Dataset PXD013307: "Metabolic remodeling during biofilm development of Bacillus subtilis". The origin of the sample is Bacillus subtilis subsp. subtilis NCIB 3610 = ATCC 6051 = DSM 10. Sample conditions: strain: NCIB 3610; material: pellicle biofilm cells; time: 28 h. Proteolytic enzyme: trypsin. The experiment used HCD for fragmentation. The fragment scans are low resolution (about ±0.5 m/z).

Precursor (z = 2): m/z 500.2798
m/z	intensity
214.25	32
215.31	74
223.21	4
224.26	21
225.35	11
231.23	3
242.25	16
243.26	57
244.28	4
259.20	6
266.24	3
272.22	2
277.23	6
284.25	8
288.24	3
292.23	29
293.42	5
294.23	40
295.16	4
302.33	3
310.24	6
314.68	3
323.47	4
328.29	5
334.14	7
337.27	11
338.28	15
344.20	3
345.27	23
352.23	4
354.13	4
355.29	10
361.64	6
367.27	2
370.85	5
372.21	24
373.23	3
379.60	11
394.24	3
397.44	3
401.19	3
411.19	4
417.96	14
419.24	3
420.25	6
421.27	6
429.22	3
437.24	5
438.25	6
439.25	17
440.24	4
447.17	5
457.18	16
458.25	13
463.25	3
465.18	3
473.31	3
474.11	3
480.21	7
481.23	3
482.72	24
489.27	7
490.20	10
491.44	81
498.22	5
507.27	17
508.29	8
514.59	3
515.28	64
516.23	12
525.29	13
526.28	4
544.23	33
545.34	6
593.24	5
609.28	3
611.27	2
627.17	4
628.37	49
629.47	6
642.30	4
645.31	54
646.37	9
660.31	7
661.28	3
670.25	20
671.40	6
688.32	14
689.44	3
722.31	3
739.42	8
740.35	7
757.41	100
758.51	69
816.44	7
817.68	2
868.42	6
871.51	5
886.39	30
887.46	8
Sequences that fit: {"QLLTSYKF": "very high"}
Mods: none
Chemical formula: C48H74N10O13
Precursor error: +1.4 ppm
Matched intensity: 32%
Cleavages seen: 7 of 7
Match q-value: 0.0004
Protein: Uncharacterized protein YxbC (yxbC, P46327)
Protein's organism: Bacillus subtilis
Stretches of unproven order: none
Assigned peaks:
a2: 214.25
b2-H2O: 224.26
b2: 242.25
y2: 294.23
b3-H2O: 337.27
b3-NH3: 338.28
b3: 355.29
b7++: 417.96
b4-H2O: 438.25
y3-H2O or b4-NH3: 439.25
y3: 457.18
parent-H2O++: 491.44
b5-H2O: 525.29
y4: 544.23
y4 isotope: 545.34
y5: 645.31
y5 isotope: 646.37
b6-H2O: 688.32
b7-H2O: 816.44
y7: 871.51